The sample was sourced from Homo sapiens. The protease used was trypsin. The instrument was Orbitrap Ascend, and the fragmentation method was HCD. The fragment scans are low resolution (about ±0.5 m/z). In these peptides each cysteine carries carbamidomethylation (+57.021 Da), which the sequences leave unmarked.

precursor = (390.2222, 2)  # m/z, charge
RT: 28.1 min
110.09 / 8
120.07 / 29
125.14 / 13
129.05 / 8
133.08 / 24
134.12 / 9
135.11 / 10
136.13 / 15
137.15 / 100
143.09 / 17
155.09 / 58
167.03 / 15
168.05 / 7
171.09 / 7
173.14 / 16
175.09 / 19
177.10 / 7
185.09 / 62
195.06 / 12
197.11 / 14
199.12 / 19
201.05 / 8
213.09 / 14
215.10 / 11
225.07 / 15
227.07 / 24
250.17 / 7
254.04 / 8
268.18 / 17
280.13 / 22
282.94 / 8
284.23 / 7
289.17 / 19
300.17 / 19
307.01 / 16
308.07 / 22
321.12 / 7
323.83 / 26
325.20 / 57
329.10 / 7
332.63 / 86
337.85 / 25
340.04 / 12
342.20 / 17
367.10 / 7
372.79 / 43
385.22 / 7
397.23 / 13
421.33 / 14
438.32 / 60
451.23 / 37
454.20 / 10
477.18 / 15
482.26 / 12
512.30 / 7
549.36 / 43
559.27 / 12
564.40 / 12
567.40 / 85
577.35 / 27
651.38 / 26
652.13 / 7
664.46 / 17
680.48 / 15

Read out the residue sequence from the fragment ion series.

Taking the precursor at m/z 390.2222 with its charge of 2+, we get a neutral mass of 778.430 Da.

Here is the y series, read from the C-terminus and starting from water plus a proton (19.018):
y ion 155.09: +136.07 = a gap, left open
y ion 268.18: +113.09 = L/I
y ion 325.20: +57.02 = G
y ion 438.32: +113.12 = L/I
y ion 567.40: +129.08 = E
y ion 664.46: +97.06 = P
From the last y ion up to MH+: 114.98 = D

b ions, from the N-terminus, starting at a proton (1.007):
b2 213.09: +212.08 = possibly D + P, or L/I + V (order not shown)
b3 342.20: +129.11 = E
b5 512.30: +170.10 = possibly A + V, or G + L/I (order not shown)
Beyond the last b ion, up to the whole peptide (MH+, less water): 249.13 = a gap, left open

Reading, N- to C-terminus: DPELGL<136.07> (unresolved stretches are given as masses). L stands for leucine or isoleucine, which have the same mass.

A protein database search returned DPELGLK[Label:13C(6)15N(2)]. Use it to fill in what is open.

- K[Label:13C(6)15N(2)]: calculated 136.109, observed 136.07
Calculated mass 778.432 Da; observed 778.430 Da.

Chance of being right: 99%
Peak identities:
* 137.15 = y1-18
* 332.63 = y6(2+)
* 567.40 = y5
* 185.09 = a2
* 438.32 = y4
* 155.09 = y1
* 325.20 = y3
* 664.46 = y6
* 268.18 = y2
* 342.20 = b3
* 421.33 = y4-17
* 213.09 = b2
* 195.06 = b2-18
* 250.17 = y2-18
* 284.23 = y5(2+)
* 512.30 = b5